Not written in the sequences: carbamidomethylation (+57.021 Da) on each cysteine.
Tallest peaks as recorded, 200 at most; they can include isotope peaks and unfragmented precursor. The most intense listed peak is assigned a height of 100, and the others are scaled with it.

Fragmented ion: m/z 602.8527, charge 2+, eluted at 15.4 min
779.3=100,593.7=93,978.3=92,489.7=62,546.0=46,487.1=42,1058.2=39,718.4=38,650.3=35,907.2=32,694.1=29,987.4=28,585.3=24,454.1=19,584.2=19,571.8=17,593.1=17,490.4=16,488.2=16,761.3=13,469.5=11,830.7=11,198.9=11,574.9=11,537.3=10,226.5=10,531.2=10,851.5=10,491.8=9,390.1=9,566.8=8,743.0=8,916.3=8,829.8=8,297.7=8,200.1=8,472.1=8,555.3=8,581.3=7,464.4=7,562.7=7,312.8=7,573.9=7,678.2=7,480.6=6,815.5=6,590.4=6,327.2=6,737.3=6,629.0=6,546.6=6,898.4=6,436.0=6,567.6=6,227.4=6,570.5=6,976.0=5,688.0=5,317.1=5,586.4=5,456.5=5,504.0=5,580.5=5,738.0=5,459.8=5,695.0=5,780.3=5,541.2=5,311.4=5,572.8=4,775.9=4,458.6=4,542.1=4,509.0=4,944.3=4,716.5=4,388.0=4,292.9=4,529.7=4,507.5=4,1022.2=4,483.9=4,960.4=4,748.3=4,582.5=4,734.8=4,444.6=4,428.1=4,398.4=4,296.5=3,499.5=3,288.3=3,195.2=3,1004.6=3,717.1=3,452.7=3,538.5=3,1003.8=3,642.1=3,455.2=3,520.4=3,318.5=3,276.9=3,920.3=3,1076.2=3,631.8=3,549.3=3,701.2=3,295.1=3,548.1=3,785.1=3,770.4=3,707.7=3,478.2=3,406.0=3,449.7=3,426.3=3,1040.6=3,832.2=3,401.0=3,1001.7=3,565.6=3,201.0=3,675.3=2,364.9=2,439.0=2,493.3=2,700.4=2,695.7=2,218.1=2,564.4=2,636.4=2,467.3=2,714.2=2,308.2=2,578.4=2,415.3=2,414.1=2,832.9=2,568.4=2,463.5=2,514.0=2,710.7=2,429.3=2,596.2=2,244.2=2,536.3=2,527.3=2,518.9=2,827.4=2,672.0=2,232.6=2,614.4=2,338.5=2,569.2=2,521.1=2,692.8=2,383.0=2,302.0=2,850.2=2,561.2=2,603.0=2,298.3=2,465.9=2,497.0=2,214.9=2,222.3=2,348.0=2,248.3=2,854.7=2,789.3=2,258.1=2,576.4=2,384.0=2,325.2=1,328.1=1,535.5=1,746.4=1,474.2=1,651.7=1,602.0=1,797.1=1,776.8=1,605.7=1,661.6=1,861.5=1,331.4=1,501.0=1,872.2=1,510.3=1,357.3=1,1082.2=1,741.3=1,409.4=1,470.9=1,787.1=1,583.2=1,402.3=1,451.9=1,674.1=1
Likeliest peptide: LLAKEYPTAAK - 99%
Elemental formula: C56H93N13O16; Theoretical neutral mass: 1203.6863 Da; Precursor mass error: +3.8 ppm; Taxon: Trichococcus patagoniensis; Measured neutral mass: 1203.691 Da
Peak identities: [(198.9, "a2"), (218.1, "y2"), (390.1, "y4"), (454.1, "y8++"), (487.1, "y5"), (488.2, "y5 iso1"), (489.7, "y9++"), (537.3, "b5-H2O or y10-H2O++"), (546.0, "y10++"), (555.3, "b5"), (593.7, "parent-H2O++"), (650.3, "y6"), (718.4, "b6"), (761.3, "y7-H2O"), (779.3, "y7"), (780.3, "y7 iso1"), (907.2, "y8"), (916.3, "b8"), (978.3, "y9"), (987.4, "b9"), (1058.2, "b10")]

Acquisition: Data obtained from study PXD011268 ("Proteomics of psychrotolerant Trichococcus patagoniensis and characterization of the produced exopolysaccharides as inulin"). The sample under study is from Trichococcus patagoniensis. Sample conditions: strain: DSM 18806T; material: cells; treatment: growth at 0 °C; extract: French press lysate, in-gel tryptic digest; fraction: gel slice b. Digested with trypsin. For these measurements the instrument was LTQ Orbitrap and fragmentation was done by CID. Fragment masses are of low resolution, good to about 0.5 m/z.